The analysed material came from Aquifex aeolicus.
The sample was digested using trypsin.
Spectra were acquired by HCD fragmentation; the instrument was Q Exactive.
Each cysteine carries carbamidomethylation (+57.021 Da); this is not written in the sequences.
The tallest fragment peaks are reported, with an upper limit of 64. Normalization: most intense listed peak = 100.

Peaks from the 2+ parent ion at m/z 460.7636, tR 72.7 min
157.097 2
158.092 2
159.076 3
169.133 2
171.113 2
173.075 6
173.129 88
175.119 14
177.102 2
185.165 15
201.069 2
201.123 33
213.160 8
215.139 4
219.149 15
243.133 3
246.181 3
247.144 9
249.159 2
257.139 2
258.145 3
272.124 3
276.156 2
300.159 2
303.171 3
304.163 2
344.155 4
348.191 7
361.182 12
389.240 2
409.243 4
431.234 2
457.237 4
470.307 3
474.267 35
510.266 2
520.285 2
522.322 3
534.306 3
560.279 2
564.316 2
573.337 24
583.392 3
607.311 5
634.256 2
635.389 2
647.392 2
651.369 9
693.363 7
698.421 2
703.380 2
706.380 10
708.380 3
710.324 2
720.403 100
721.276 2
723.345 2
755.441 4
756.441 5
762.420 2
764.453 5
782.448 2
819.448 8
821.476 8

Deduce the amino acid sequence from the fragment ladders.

Precursor m/z = 460.7636, charge = 2+, neutral mass = 919.513 Da.

y ladder, starting at 19.018 for water plus a proton, read from the C-terminus:
y1 175.119: +156.101 = R
y2 304.163: +129.044 = E
y3 361.182: +57.019 = G
y4 474.267: +113.085 = L/I
y5 573.337: +99.070 = V
y6 720.403: +147.066 = F
Subtracting the last y ion from MH+: 200.12 = a gap that may be L/I + S, or T + V (this step gives no order)

The b series goes from the N-terminus, and its starting value is a proton (1.007):
b2 201.123: +200.116 = a gap that may be L/I + S, or T + V (this step gives no order)
b3 348.191: +147.068 = F

The steps fix (200.116 Da)FVLGER, where a mass stands for residues that they leave open. Leu and Ile weigh the same, so both are written L.

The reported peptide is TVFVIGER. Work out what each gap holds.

The gap of 200.116 is TV, calculated 200.116.
Its calculated mass is 919.513 Da, and the precursor gives 919.513.

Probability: 99%
Explained peaks:
y1+	175.119
y2+	304.163
y3+	361.182
y4+	474.267
y5+	573.337
y6+	720.403
b2+	201.123
b3+	348.191
y1-NH3+	158.092
y3-NH3+	344.155
y4-NH3+	457.237
y6-NH3+	703.380
a2+	173.129
internal IG	171.113
internal VI-CO	185.165
internal VI	213.160
internal VF-CO	219.149
internal VF	247.144